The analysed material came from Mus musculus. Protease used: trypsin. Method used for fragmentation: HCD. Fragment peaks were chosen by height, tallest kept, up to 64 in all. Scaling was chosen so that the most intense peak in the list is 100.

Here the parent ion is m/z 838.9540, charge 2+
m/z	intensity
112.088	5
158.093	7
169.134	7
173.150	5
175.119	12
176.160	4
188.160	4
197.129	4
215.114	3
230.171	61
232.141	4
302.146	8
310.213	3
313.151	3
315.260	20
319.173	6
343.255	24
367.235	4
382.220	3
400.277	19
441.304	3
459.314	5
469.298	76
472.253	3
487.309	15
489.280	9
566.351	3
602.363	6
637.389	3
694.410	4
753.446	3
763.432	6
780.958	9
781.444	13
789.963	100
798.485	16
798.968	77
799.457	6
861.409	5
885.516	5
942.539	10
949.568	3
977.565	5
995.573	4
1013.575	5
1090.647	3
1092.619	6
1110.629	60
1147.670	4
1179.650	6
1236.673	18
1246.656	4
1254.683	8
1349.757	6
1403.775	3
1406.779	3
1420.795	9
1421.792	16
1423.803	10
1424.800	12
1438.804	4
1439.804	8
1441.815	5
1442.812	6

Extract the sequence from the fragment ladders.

From precursor m/z 838.9540 and charge 2+, the neutral mass comes to 1675.893 Da.

The y ions, taken from the C-terminus, build up from water plus a proton (19.018):
y1 175.119: +156.101 = R
y2 232.141: +57.022 = G
y3 319.173: +87.032 = S
y5 489.280: +170.107 = a gap consistent with A + V, or G + L/I
y6 602.363: +113.083 = L/I
y8 798.485: +196.122 = a gap consistent with P + V
y9 885.516: +87.031 = S
y10 942.539: +57.023 = G
y11 1013.575: +71.036 = A
y12 1110.629: +97.054 = P
Step from the last y ion to MH+: 566.27 = a stretch that the mass alone does not identify

Reading from the N-terminal end, the b series starts at a proton (1.007):
b1 343.255: +342.248 = L/I with the terminal +229.16
b2 400.277: +57.022 = G

Joining the ladders at b 400.277 and y 1110.629: 167.00 = S(+79.97)

Sequence with mass gaps: [TMT6plex]-LGS[Phospho]PAGS[196.122 Da]L[170.107 Da]SGR. Leu and Ile weigh the same, so both are written L.

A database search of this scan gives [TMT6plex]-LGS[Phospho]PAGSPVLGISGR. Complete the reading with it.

PV accounts for the 196.122 gap (calc. 196.121).
GI accounts for the 170.107 gap (calc. 170.106).
Total: 1675.886 Da calculated, 1675.893 Da from the precursor.

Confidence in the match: very strong
Interpreted peaks:
789.96 parent-H3PO4^2+
469.30 b3-H3PO4
230.17 whole tag
1110.63 y12
343.26 b1
315.26 a1
400.28 b2
1236.67 y14-H3PO4
798.49 y8
781.44 b7-H3PO4
175.12 y1
942.54 y10
489.28 y5
302.15 y3-NH3
158.09 y1-NH3
169.13 PV-CO internal
602.36 y6
319.17 y3
1179.65 y13-H3PO4
1092.62 y12-H2O
977.57 b9-H3PO4
1013.58 y11
112.09 Imm-R-NH3
885.52 y9
861.41 b7-H2O
197.13 PV internal
367.24 PVLG internal
995.57 y11-H2O
232.14 y2
1147.67 b11-H3PO4
694.41 b6-H3PO4
566.35 b4-H3PO4
637.39 b5-H3PO4
313.15 PAGS internal
215.11 y2-NH3
310.21 PVL internal
472.25 y5-NH3
1090.65 b10-H3PO4